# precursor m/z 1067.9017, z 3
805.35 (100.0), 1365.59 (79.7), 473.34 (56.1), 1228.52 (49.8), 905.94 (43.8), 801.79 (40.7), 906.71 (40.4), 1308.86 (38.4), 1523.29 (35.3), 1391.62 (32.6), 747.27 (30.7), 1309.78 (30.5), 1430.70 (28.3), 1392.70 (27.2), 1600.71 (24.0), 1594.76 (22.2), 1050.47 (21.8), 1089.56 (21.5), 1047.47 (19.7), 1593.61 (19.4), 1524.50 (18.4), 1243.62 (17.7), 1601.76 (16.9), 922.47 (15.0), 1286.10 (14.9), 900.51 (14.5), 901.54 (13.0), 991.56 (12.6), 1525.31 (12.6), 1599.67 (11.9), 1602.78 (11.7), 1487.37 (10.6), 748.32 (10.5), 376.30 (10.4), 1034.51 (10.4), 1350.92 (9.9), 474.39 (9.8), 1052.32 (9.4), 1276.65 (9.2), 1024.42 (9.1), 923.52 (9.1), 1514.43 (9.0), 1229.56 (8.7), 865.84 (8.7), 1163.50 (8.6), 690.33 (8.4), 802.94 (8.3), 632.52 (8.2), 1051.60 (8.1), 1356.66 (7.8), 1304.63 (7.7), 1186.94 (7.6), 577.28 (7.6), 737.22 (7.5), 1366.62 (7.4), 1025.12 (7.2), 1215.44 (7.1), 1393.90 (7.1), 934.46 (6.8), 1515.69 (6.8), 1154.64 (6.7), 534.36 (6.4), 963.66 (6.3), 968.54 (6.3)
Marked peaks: y1 (376.30), y2 (473.34), y2 M+1 (474.39), b4 (747.27), b4 M+1 (748.32), y12^2 (805.35), y22^3 (900.51), y14^2 (905.94), y15^2 (963.66), b16^2 (1024.42), b7 (1050.47), b7 M+1 (1051.60), y8 (1154.64), b8 (1163.50), b19^2 (1186.94), y20^2 (1228.52), b20^2 (1243.62), b9 or y21-H2O^2 (1276.65), y21^2 (1286.10), b21^2 (1308.86), b22^2 (1365.59), b10 (1391.62), b10 M+1 (1392.70), y23^2 (1430.70), b12 (1593.61), b12 M+1 (1594.76)
ID: [+229.1629]-IC[+57.0215]EDSSELLDSDALNRPLNIMIPK[+229.1629]
P(correct): 99%
Elemental formula: C132[13C]8H235N33[15N]2O45S2
Theoretical neutral mass: 3200.6827 Da
Intensity explained: 57%
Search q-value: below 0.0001
Protein's organism: Mus musculus
Observed mass: 3200.683 Da
Order not fixed by the main ion series: S5-E7, S11-D12, A13-R16, P17-N19

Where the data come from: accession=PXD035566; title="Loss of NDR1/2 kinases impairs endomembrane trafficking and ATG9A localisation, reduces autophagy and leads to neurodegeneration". Source species: Mus musculus. Recorded for this sample: strain: C57BL/6J background; material: hippocampus; time: postnatal day 20; extract: total proteome (phospho-enrichment flow-through), high-pH reversed-phase fraction; tmt mix: 5 control and 5 Ndr1/2 double knockout hippocampi; fraction: high-pH fraction 4. The digest was prepared with trypsin. These are CID spectra acquired on Orbitrap Eclipse. MS2 resolution: low (0.5 m/z tolerance).